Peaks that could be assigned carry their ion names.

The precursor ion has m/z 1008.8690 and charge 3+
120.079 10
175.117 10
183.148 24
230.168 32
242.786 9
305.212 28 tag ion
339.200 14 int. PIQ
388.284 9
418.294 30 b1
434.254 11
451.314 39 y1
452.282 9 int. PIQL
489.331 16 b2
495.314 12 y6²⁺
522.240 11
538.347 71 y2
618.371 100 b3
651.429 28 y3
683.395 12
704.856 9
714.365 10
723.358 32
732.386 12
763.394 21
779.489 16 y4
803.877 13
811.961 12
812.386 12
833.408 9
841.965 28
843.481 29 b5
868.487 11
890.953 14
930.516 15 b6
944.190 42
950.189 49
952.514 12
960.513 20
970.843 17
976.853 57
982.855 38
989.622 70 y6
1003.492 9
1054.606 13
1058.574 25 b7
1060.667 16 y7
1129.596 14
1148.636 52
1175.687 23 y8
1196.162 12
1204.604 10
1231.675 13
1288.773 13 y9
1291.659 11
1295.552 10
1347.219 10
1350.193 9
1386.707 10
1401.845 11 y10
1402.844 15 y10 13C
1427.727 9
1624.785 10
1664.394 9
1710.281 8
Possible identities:
* [+304.2071]-LAEPQSQGNS[+79.9663]QVLLDAPIQLSK[+304.2071] 0.99
Modified residues: a TMTpro tag on the N-terminus, phosphorylation on S10 and a TMTpro tag on K22; Chemical formula: C117[13C]14H221N30[15N]4O44P; Calculated monoisotopic mass: 3023.6190 Da; Measured neutral mass: 3023.585 Da; Order taken from the database: P4-Q5, G8-V12, P17-I18

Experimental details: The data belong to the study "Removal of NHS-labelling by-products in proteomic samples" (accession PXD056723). The study's record names Homo sapiens and Bos taurus. Sample conditions: strain: Expi293; material: cell line tryptic peptides; treatment: pooled quench conditions; extract: phosphopeptide enriched (Zr IMAC); pooled channels: Tris, hydroxylamine, methylamine quench. The digesting enzyme was trypsin. Instrument = Orbitrap Ascend; fragmentation = HCD.